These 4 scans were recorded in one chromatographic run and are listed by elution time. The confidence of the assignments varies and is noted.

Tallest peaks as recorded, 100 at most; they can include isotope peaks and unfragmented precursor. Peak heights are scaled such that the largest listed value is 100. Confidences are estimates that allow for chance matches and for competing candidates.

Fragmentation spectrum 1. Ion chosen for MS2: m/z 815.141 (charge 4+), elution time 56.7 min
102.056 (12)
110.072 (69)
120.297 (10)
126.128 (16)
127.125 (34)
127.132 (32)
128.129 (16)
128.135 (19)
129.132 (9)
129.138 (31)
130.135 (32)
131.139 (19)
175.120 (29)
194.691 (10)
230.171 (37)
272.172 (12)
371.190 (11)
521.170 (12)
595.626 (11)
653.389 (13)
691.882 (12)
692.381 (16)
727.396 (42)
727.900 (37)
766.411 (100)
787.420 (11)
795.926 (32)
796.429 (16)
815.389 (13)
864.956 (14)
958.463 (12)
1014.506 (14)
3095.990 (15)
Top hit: (tmt)-QS(ph)SDSELM(ox)AQQHHAASTGLASAAGPARPR 0.35; (tmt)-QSS(ph)DSELM(ox)AQQHHAASTGLASAAGPARPR 0.30; (tmt)-QSSDS(ph)ELM(ox)AQQHHAASTGLASAAGPARPR 0.25
What each peak is for the first candidate: immonium E = 102.056, immonium H = 110.072, tag reporter = 126.128, tag reporter = 127.125, tag reporter = 127.132, tag reporter = 128.129, tag reporter = 128.135, tag reporter = 129.132, tag reporter = 129.138, tag reporter = 130.135, tag reporter = 131.139, y1 = 175.120, intact tag = 230.171, y2 = 272.172, y6 = 653.389, y15 2+ = 691.882, y15 2+ iso1 = 692.381, y16 2+ = 727.396, y16 2+ iso1 = 727.900, y17-NH3 2+ = 787.420, y17 2+ = 795.926, y17 2+ iso1 = 796.429, b7-H3PO4 = 958.463

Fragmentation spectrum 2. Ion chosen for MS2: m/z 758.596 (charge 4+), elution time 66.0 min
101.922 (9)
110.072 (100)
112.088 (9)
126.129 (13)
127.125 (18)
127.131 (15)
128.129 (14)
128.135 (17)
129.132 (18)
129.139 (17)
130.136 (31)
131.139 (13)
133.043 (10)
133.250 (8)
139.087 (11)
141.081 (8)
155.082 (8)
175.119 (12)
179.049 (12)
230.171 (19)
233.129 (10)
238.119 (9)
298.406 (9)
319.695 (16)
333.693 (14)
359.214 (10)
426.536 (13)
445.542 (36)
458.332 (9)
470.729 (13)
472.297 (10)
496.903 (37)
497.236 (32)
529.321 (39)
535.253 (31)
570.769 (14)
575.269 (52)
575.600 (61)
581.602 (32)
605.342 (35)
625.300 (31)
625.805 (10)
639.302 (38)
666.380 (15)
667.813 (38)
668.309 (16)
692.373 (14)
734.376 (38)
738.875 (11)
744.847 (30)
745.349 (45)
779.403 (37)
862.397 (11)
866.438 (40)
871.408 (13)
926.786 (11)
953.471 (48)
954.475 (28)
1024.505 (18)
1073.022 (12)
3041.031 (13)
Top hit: (tmt)-ELGHC(cam)GGEAHGPGPSS(ph)PAASSSSPYLGR 0.75; (tmt)-ELGHC(cam)GGEAHGPGPS(ph)SPAASSSSPYLGR 0.25
What each peak is for the first candidate: immonium H = 110.072, immonium R-NH3 = 112.088, tag reporter = 126.129, tag reporter = 127.125, tag reporter = 127.131, tag reporter = 128.129, tag reporter = 128.135, tag reporter = 129.132, tag reporter = 129.139, tag reporter = 130.136, tag reporter = 131.139, immonium C(cam) = 133.043, internal GP = 155.082, y1 = 175.119, intact tag = 230.171, b4 2+ = 333.693, b1 = 359.214, b10 3+ = 426.536, b11 3+ = 445.542, b7 2+ = 470.729, b2 = 472.297, b13 3+ = 496.903, b13 3+ iso1 = 497.236, b3 = 529.321, b8 2+ = 535.253, b9 2+ = 570.769, y5 = 605.342, b10 2+ = 639.302, b4 = 666.380, b11 2+ = 667.813, b11 2+ iso1 = 668.309, y6 = 692.373, b13 2+ = 744.847, b13 2+ iso1 = 745.349, y7 = 779.403, y8 = 866.438, b16-H3PO4 2+ = 871.408, y9 = 953.471, y9 iso1 = 954.475, y10 = 1024.505

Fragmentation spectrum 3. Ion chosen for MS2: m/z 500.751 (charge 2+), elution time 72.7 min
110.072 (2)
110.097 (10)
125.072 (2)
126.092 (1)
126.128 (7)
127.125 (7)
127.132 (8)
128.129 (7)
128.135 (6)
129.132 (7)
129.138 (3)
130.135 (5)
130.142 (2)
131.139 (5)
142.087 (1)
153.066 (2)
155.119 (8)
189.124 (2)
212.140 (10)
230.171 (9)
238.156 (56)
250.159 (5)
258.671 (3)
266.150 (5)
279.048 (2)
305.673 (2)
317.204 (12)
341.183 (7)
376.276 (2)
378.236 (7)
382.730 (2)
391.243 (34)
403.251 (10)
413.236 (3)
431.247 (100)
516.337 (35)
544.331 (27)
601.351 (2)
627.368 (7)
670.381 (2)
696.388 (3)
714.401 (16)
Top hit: (tmt)-SNITS(ph)LG 0.50; (tmt)-SNIT(ph)SLG 0.45
What each peak is for the first candidate: tag reporter = 126.128, tag reporter = 127.125, tag reporter = 127.132, tag reporter = 128.129, tag reporter = 128.135, tag reporter = 129.132, tag reporter = 129.138, tag reporter = 130.135, tag reporter = 130.142, tag reporter = 131.139, y2 = 189.124, intact tag = 230.171, b1 = 317.204, a2 = 403.251, b2-H2O = 413.236, b2 = 431.247, a3 = 516.337, b3 = 544.331, b4-H2O = 627.368, b5-H3PO4 = 714.401

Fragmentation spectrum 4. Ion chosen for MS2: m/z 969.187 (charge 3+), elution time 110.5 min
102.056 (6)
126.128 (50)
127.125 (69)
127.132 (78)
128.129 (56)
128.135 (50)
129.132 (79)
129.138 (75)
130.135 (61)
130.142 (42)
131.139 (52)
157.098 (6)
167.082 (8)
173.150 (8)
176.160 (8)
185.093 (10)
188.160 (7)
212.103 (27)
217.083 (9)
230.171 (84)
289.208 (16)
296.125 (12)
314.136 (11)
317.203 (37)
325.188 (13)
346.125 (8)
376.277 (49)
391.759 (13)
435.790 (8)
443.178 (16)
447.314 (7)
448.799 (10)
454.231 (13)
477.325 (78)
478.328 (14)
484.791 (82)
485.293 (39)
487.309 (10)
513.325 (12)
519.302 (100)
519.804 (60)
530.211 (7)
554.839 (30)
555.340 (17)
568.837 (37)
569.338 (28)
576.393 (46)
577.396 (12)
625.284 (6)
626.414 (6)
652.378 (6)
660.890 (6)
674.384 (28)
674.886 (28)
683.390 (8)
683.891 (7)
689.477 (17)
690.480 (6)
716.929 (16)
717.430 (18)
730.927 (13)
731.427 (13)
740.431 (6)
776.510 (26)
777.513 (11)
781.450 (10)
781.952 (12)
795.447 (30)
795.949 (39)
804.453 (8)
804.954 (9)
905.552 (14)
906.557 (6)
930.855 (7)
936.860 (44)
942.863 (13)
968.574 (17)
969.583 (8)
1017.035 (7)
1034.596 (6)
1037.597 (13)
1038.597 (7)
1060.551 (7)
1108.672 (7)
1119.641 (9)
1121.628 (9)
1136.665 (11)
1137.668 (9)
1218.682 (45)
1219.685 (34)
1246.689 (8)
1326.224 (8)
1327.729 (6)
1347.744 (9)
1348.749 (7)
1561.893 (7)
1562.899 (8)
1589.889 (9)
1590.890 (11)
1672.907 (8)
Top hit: (tmt)-SPVLRADS(ph)VPNLEPSEESLVTK(tmt) 0.99
What each peak is: immonium E = 102.056, tag reporter = 126.128, tag reporter = 127.125, tag reporter = 127.132, tag reporter = 128.129, tag reporter = 128.135, tag reporter = 129.132, tag reporter = 129.138, tag reporter = 130.135, tag reporter = 130.142, tag reporter = 131.139, internal PS-CO = 157.098, internal PS-H2O = 167.082, internal PS = 185.093, internal PN = 212.103, internal SE = 217.083, intact tag = 230.171, a1 = 289.208, internal EPS-H2O = 296.125, internal EPS = 314.136, b1 = 317.203, internal PNL = 325.188, internal SEE = 346.125, y1 = 376.277, b5 2+ = 391.759, internal EPSE = 443.178, internal PNLE = 454.231, y2 = 477.325, y2 iso1 = 478.328, b7 2+ = 484.791, b7 2+ iso1 = 485.293, b3 = 513.325, b8-H3PO4 2+ = 519.302, b8-H3PO4 2+ iso1 = 519.804, internal PSEES = 530.211, b9-H3PO4 2+ = 568.837, b9-H3PO4 2+ iso1 = 569.338, y3 = 576.393, y3 iso1 = 577.396, b4 = 626.414, internal PVLRAD = 652.378, b11-H3PO4 2+ = 674.384, b11-H3PO4 2+ iso1 = 674.886, y4 = 689.477, y4 iso1 = 690.480, b12-H3PO4 2+ = 730.927, b12-H3PO4 2+ iso1 = 731.427, y5 = 776.510, y5 iso1 = 777.513, b13-H3PO4 2+ = 795.447, b13-H3PO4 2+ iso1 = 795.949, y6 = 905.552, y6 iso1 = 906.557, y7 = 1034.596, b8-H3PO4 = 1037.597, b8-H3PO4 iso1 = 1038.597, y8 = 1121.628, b9-H3PO4 = 1136.665, b9-H3PO4 iso1 = 1137.668, y9 = 1218.682, y9 iso1 = 1219.685, b13-H3PO4 = 1589.889, b13-H3PO4 iso1 = 1590.890

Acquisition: This sample is of Mus musculus origin. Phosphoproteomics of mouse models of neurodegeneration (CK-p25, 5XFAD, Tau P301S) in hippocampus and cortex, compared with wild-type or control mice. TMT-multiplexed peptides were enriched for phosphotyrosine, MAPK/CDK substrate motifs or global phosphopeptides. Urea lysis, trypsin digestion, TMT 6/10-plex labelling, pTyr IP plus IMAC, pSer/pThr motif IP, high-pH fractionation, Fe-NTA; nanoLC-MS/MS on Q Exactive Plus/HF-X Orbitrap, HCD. Sample conditions: method: TMT labelled, phosphopeptide enrichment, LC-MS/MS. Peptides were generated by digestion with trypsin. Peptides were fragmented with HCD.